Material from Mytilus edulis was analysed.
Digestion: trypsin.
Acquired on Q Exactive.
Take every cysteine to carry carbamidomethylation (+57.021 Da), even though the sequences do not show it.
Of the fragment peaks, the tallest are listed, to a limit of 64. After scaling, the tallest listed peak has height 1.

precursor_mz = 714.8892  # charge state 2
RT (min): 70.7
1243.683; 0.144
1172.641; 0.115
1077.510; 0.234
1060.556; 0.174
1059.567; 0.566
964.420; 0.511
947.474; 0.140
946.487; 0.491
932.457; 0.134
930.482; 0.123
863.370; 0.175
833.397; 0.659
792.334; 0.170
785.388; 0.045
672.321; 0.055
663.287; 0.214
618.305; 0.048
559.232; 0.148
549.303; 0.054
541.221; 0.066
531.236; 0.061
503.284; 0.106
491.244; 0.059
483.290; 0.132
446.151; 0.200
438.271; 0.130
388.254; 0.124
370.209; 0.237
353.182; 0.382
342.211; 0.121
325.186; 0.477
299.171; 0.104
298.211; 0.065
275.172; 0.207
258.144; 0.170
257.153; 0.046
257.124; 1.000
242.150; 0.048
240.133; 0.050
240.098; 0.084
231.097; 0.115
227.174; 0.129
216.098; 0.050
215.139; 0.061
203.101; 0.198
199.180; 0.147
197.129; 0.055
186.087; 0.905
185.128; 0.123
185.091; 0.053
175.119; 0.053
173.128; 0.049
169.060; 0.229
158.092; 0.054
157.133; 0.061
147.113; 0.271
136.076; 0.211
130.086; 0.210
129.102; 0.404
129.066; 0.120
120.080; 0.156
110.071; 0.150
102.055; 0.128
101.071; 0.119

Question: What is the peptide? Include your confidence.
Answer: {"GQAILISQDDIQK": 0.99}

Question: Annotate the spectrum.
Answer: {"y1": 147.113, "y2": 275.172, "y3": 388.254, "y4": 503.284, "y5": 618.305, "y7": 833.397, "y8": 946.487, "y9": 1059.567, "y10": 1172.641, "y11": 1243.683, "b2": 186.087, "b3": 257.124, "b4": 370.209, "b5": 483.290, "y1-18": 129.102, "y1-17": 130.086, "y2-17": 258.144, "b2-17": 169.060, "b3-17": 240.098, "b4-17": 353.182, "a2": 158.092, "a4": 342.211, "AI-28 internal": 157.133, "AI internal": 185.128, "IL-28 internal": 199.180, "SQ internal": 216.098, "IL internal": 227.174, "IQ internal": 242.150, "AIL internal": 298.211, "SQDD internal": 446.151, "imm Q": 101.071}

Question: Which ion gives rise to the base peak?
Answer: The ion at m/z 257.124 is b3, corresponding to the first 3 residues (GQA), charge 1+.

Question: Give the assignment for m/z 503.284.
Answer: m/z 503.284 represents y4, namely the last 4 residues (DIQK), charge 1+.

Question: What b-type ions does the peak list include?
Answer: b2, b3, b4 and b5.

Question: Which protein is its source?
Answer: Peroxisomal ATPase PEX1 (MEDL_33243, A0A8S3SNT2), residues 1224 to 1236 (shared; other genes: 1).